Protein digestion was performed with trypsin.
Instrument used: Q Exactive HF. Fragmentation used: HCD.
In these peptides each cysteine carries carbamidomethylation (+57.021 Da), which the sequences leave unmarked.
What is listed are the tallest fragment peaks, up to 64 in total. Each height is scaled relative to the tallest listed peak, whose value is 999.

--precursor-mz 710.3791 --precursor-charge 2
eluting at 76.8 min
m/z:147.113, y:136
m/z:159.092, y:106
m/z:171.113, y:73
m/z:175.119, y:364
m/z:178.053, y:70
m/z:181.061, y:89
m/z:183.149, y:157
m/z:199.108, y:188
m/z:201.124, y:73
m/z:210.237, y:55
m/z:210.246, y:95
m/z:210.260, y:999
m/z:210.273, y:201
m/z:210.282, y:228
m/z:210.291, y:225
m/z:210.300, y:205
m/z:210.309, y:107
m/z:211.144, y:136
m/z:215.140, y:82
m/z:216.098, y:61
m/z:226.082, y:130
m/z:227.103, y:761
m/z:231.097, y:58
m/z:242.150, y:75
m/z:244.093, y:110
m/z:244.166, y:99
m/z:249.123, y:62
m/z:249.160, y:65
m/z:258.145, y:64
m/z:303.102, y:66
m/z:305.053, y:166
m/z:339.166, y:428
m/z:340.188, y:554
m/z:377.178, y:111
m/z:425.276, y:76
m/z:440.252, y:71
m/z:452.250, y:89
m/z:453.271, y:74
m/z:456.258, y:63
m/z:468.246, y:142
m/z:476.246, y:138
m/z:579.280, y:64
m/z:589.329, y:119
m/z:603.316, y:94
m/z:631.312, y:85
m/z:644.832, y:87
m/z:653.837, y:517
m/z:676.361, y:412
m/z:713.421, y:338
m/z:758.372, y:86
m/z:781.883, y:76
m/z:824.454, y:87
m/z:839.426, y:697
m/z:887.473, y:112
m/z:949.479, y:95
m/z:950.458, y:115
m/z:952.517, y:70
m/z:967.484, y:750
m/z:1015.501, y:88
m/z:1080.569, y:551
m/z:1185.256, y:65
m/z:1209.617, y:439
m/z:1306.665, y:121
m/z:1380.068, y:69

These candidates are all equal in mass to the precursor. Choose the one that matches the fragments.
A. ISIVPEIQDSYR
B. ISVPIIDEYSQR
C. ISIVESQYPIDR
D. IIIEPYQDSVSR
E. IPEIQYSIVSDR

Chosen: E (IPEIQYSIVSDR).

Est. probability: 99%
Peaks accounted for: 175.119 is y1; 377.178 is y3; 476.246 is y4; 589.329 is y5; 676.361 is y6; 839.426 is y7; 967.484 is y8; 1080.569 is y9; 1209.617 is y10; 1306.665 is y11; 653.837 is y11^2+; 211.144 is b2; 340.188 is b3; 453.271 is b4; 949.479 is y8-H2O; 950.458 is y8-NH3; 644.832 is y11-H2O^2+; 183.149 is a2; 425.276 is a4; 199.108 is int(PE-CO); 201.124 is int(SI); 227.103 is int(PE); 242.150 is int(IQ); 468.246 is int(PEIQ); 631.312 is int(PEIQY)